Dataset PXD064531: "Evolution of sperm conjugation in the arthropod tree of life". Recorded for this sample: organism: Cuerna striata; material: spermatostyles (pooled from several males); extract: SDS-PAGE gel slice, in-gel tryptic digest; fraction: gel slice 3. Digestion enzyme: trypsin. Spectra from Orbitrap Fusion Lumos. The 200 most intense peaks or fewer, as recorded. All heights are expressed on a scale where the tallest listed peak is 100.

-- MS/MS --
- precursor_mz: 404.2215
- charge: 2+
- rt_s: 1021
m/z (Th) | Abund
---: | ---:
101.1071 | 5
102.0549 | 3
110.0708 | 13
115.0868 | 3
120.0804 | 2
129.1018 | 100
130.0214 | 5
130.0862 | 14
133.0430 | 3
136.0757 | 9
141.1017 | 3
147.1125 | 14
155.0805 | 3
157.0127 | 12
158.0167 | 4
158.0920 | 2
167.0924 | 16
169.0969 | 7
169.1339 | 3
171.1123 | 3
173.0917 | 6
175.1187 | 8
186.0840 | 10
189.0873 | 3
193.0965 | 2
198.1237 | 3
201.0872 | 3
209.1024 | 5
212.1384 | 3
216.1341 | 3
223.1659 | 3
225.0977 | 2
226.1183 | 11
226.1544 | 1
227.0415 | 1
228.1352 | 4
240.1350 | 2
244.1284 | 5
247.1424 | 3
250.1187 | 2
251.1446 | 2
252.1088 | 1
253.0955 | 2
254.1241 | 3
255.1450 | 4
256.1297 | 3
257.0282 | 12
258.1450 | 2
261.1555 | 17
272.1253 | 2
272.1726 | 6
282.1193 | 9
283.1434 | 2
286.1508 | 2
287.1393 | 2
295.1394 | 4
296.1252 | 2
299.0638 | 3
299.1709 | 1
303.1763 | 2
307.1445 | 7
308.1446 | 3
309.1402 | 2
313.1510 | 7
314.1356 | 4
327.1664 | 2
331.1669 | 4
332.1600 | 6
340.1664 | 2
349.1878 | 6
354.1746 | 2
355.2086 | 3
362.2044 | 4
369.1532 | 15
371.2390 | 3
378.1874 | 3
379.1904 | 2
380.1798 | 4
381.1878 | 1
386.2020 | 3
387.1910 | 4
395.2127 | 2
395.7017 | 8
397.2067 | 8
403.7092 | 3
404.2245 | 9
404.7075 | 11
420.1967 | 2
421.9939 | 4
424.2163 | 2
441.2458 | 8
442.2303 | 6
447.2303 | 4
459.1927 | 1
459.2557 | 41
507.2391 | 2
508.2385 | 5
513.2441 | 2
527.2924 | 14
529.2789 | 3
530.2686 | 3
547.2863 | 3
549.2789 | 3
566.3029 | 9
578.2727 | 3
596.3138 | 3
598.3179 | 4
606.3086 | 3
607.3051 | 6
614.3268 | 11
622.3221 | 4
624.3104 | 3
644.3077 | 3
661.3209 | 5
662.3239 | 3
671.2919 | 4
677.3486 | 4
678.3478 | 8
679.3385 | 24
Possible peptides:
- KGYPTNK (99%)
Modifications: none
Calculated mass: 806.4287 Da
Mass error: -0.3 ppm
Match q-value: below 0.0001
Measured neutral mass: 806.428 Da
Residues whose order the peaks leave open: none
Interpreted peaks: y1 at 147.1125, y2 at 261.1555, y3 at 362.2044, y4 at 459.2557, y5 at 622.3221, y6 at 679.3385, b3 at 349.1878, b5 at 547.2863, b6 at 661.3209, b6++ at 331.1669, y1-H2O at 129.1018, y1-NH3 at 130.0862, y2-NH3 at 244.1284, y4-H2O at 441.2458, y4-NH3 at 442.2303, b2-NH3 at 169.0969, b3-NH3 at 332.1600, b5-H2O at 529.2789, b5-NH3 at 530.2686, b6-NH3 at 644.3077, a1 at 101.1071, parent-H2O++ at 395.2127, parent-NH3++ at 395.7017, int. PTN-H2O at 295.1394, int. PTN at 313.1510, Imm-Y at 136.0757, b6 13C at 662.3239